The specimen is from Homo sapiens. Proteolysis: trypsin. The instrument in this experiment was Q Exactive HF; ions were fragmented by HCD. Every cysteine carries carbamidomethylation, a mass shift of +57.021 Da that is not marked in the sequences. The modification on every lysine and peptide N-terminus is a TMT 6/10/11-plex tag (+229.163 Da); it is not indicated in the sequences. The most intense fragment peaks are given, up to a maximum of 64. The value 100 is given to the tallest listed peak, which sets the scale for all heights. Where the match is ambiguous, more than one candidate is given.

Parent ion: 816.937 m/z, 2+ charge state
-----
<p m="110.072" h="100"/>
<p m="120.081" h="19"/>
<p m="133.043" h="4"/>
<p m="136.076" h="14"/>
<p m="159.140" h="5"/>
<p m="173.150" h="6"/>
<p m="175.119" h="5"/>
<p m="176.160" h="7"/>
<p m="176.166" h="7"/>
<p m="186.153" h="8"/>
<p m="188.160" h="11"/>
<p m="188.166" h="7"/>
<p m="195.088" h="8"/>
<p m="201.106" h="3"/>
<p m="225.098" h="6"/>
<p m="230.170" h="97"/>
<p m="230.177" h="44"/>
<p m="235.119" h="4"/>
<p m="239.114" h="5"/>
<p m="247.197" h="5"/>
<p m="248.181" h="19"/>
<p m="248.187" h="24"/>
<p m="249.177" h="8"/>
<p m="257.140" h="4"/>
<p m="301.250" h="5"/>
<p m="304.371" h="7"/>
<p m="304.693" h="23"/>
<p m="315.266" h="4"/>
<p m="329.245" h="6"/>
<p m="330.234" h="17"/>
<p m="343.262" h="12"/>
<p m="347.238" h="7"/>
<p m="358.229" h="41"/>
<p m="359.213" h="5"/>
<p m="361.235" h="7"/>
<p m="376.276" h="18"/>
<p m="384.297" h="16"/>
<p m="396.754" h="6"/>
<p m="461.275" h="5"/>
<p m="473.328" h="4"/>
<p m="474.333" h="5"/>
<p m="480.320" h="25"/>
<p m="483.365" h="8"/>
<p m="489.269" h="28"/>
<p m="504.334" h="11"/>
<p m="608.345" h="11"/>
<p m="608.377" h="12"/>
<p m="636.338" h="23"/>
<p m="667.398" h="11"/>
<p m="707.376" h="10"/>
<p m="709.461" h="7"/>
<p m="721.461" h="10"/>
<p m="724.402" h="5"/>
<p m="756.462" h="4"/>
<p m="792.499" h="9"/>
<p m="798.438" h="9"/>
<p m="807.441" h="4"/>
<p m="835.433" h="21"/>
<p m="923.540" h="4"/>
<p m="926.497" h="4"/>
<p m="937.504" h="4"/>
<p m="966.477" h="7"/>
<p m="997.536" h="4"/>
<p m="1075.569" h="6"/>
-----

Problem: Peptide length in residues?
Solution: Its length is 9 residues.

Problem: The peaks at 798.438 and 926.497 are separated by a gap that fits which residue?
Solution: Subtraction gives 128.059, which matches the residue mass of glutamine (Q) (128.059).

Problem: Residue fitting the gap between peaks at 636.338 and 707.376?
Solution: The difference is 71.038, which corresponds to alanine (A), residue mass 71.037.

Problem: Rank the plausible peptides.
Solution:
* QMFAQMYQK (confidence 99%)

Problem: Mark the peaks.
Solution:
* 120.081 = imm. F
* 136.076 = imm. Y
* 230.170 = cleaved tag
* 330.234 = a1
* 358.229 = b1
* 376.276 = y1
* 461.275 = a2
* 489.269 = b2
* 504.334 = y2
* 608.345 = a3
* 636.338 = b3
* 667.398 = y3
* 707.376 = b4
* 798.438 = y4
* 807.441 = a5
* 835.433 = b5
* 926.497 = y5
* 966.477 = b6
* 997.536 = y6

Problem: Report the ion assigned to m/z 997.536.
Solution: The peak at m/z 997.536 is the ion y6, which here means the last 6 residues (AQMYQK), charge 1+.

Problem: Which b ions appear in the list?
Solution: b1, b2, b3, b4, b5 and b6.

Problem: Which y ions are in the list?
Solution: y1, y2, y3, y4, y5 and y6.